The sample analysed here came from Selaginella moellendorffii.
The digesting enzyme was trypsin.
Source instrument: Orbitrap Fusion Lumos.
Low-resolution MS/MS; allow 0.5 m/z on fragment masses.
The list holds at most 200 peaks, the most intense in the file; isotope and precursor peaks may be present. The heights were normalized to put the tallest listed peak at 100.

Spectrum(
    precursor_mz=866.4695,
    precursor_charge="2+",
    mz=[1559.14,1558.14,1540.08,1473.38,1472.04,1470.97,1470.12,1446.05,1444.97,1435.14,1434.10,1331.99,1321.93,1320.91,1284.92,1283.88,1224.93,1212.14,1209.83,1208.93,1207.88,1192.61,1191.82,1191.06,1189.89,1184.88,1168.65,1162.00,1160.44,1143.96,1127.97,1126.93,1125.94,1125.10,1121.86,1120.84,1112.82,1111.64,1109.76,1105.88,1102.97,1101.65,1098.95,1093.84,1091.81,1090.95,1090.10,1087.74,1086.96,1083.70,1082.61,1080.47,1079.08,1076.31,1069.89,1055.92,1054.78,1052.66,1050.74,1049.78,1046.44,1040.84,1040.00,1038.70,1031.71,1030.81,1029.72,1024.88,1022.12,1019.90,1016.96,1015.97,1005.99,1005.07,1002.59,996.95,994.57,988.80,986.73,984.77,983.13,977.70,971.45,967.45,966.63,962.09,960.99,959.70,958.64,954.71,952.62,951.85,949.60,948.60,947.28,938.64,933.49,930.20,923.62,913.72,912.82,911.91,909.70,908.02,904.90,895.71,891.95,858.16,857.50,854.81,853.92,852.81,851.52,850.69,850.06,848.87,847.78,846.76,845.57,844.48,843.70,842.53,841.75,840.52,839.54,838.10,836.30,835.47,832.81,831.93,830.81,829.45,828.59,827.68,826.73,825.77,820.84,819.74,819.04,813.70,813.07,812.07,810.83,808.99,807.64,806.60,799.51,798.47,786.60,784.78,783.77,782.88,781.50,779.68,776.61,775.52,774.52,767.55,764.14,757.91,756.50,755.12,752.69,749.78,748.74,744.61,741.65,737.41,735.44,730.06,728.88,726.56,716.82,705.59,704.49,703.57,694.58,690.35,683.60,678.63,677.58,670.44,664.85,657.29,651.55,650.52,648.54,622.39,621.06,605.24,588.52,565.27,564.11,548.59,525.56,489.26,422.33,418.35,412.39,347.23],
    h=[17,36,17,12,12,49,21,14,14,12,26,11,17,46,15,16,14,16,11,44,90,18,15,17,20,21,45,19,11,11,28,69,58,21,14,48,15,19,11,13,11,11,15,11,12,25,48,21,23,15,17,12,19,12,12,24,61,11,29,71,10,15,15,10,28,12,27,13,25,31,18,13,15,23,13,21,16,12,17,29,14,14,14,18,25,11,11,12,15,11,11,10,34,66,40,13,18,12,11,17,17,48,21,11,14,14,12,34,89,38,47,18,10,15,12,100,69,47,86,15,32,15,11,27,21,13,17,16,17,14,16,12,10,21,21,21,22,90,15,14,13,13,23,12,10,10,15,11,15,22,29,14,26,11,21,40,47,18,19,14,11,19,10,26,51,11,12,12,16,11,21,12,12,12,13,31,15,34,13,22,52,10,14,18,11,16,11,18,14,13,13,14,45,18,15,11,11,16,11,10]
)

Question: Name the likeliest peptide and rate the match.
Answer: QAVILSATEAAEM(+15.99)ILR, 99%

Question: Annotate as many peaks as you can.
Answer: 548.59: y4 | 677.58: y5 | 748.74: y6 | 819.74: y7 | 948.60: y8 | 1049.78: y9 | 1120.84: y10 | 1207.88: y11 | 1320.91: y12 | 1434.10: y13 | 525.56: b5 | 683.60: b7 | 913.72: b9 | 984.77: b10 | 1184.88: b12 | 1444.97: b14 | 1558.14: b15 | 895.71: b9-H2O | 1540.08: b15-H2O | 857.50: precursor-H2O++ | 678.63: y5 isotope | 749.78: y6 isotope | 820.84: y7 isotope | 949.60: y8 isotope | 1050.74: y9 isotope | 1121.86: y10 isotope | 1208.93: y11 isotope | 1321.93: y12 isotope | 1435.14: y13 isotope | 1446.05: b14 isotope | 1559.14: b15 isotope

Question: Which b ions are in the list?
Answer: b5, b7, b9, b10, b12, b14 and b15.

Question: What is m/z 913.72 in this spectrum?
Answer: Ion: b9. m/z: 913.72. Corresponds to the first 9 residues (QAVILSATE), charge 1+.

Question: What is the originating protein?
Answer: CCT-beta (SELMODRAFT_171093, D8RFT3), residues 495 to 510; number of other genes with the same peptide: 1.

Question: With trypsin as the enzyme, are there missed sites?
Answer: Count: 0.